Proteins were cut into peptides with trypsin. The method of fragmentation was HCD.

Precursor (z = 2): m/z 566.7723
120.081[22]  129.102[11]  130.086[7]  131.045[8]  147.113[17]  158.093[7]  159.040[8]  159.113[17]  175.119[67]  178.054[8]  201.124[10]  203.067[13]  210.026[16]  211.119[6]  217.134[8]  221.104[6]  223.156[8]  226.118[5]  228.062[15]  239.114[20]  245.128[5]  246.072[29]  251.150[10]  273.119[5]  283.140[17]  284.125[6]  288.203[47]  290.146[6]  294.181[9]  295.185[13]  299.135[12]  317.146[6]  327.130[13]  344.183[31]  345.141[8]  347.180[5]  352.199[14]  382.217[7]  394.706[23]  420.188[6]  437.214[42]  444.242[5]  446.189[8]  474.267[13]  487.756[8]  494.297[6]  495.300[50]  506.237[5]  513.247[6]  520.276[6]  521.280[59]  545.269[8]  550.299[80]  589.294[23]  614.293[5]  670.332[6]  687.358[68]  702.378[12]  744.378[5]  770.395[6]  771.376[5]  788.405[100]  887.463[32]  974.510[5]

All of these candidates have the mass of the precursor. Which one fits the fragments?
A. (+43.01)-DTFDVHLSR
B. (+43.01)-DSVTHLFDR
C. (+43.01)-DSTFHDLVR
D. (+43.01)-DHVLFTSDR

Candidate B. How many b and y ions does each candidate match? 4 for A, 15 for B, 7 for C and 5 for D.

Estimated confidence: 99%
Annotation: imm F at 120.081; a1 at 131.045; y1-17 at 158.093; b1 at 159.040; y1 at 175.119; int. VT at 201.124; int. TH-28 at 211.119; int. TH-18 at 221.104; int. HL-28 at 223.156; b2-18 at 228.062; int. TH at 239.114; b2 at 246.072; int. HL at 251.150; y2-17 at 273.119; y2 at 290.146; a3 at 317.146; b3-18 at 327.130; y5^2+ at 344.183; b3 at 345.141; int. THL at 352.199; y6^2+ at 394.706; y3-17 at 420.188; y3 at 437.214; y7^2+ at 444.242; b4 at 446.189; y8^2+ at 487.756; int. HLFD at 513.247; y4 at 550.299; y5-17 at 670.332; y5 at 687.358; y6-18 at 770.395; y6-17 at 771.376; y6 at 788.405; y8 at 974.510